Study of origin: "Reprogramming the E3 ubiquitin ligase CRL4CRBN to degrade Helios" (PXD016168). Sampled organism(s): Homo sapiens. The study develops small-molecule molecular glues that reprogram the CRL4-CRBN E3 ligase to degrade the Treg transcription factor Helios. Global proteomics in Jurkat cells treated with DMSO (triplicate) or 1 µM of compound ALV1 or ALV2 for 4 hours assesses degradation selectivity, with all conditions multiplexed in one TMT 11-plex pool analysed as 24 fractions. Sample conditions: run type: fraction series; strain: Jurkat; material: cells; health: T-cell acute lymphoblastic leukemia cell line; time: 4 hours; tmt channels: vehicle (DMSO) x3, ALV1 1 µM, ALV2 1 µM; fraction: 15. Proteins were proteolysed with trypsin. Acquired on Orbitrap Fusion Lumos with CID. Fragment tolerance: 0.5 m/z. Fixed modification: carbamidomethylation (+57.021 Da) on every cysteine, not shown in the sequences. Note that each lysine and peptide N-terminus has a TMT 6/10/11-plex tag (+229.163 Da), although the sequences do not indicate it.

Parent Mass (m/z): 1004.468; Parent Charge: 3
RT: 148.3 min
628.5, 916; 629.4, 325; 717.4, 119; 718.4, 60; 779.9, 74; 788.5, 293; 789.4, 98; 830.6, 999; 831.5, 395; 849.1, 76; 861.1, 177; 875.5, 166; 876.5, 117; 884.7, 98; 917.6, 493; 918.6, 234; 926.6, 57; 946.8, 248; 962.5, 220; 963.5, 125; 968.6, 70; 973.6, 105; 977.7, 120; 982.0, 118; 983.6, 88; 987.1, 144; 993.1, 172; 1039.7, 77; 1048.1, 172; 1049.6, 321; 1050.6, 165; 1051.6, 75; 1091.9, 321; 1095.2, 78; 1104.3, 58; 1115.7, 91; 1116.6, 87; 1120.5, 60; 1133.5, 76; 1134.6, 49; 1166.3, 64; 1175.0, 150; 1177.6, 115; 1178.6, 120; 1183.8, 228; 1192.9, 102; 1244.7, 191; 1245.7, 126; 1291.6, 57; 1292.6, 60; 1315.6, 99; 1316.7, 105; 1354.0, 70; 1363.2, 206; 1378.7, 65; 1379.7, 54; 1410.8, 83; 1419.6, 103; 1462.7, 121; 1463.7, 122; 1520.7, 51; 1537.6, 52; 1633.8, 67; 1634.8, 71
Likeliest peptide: GMEGLISPTEAM(+15.99)GNSNGASSSCPGWLR, 99%
Modified residues: oxidation on M12 | Chemical formula: C121[13C]4H200N35[15N]O44S3 | Calculated monoisotopic mass: 3010.3786 Da | Explained intensity: 78% | Backbone bonds with an ion: 17 of 26 | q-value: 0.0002 | From protein: Serine/threonine-protein kinase Nek9 (NEK9, Q8TD19) | Order not shown by the fragments: G1-L5, P8-T9, G13-N14, P23-L26
Matched peaks:
628.5  y5
629.4  y5 13C
717.4  b5
718.4  b5 13C
788.5  y6
789.4  y6 13C
830.6  b6
831.5  b6 13C
849.1  y16²⁺
861.1  b15²⁺
875.5  y7
876.5  y7 13C
884.7  y17²⁺
917.6  b7
918.6  b7 13C
946.8  b17²⁺
962.5  y8
963.5  y8 13C
982.0  b18²⁺
1048.1  y20²⁺
1049.6  y9
1050.6  y9 13C
1091.9  y21²⁺
1115.7  b9
1120.5  y10
1177.6  y11
1183.8  b22-H2O²⁺
1192.9  b22²⁺
1244.7  b10
1245.7  b10 13C
1291.6  y12
1315.6  b11
1378.7  y13
1379.7  y13 13C
1419.6  b26²⁺
1462.7  b12
1463.7  b12 13C
1633.8  b14
1634.8  b14 13C